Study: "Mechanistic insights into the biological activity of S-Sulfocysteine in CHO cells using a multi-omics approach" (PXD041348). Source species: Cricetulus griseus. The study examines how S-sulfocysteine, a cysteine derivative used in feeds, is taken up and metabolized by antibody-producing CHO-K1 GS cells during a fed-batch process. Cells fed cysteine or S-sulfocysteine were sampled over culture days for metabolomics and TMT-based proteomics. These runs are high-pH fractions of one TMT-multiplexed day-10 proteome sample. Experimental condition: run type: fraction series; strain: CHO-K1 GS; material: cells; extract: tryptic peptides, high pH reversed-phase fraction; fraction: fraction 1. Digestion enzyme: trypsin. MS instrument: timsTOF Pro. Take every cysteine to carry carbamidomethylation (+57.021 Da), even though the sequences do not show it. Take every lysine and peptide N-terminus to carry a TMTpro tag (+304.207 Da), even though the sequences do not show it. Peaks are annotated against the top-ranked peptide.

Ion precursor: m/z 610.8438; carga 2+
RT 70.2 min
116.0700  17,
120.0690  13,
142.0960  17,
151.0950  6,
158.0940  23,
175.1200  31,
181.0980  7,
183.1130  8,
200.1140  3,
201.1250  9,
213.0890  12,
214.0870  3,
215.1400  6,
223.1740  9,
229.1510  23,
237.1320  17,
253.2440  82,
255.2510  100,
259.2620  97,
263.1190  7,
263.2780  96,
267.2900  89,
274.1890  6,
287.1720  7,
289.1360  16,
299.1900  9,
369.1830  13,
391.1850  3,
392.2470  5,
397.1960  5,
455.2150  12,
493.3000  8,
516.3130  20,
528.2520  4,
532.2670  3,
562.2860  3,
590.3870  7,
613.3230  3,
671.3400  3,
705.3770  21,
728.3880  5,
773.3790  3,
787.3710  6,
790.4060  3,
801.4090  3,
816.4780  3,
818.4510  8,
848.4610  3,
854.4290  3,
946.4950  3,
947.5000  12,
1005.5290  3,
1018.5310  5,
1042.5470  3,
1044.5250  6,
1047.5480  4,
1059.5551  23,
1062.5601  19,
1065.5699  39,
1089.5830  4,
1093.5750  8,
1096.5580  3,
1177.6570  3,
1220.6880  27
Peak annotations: 175.1200 is y1 +R; 274.1890 is y2 +V; 516.3130 is y4 +LE; 728.3880 is y6 +PD; 392.2470 is b1 +S; 493.3000 is b2 +T; 705.3770 is b4 +PD; 818.4510 is b5 +L; 947.5000 is b6 +E; 158.0940 is y1-NH3; 613.3230 is y5-H2O; 1220.6880 is precursor
Likeliest peptide: STPDLEVR - 0.75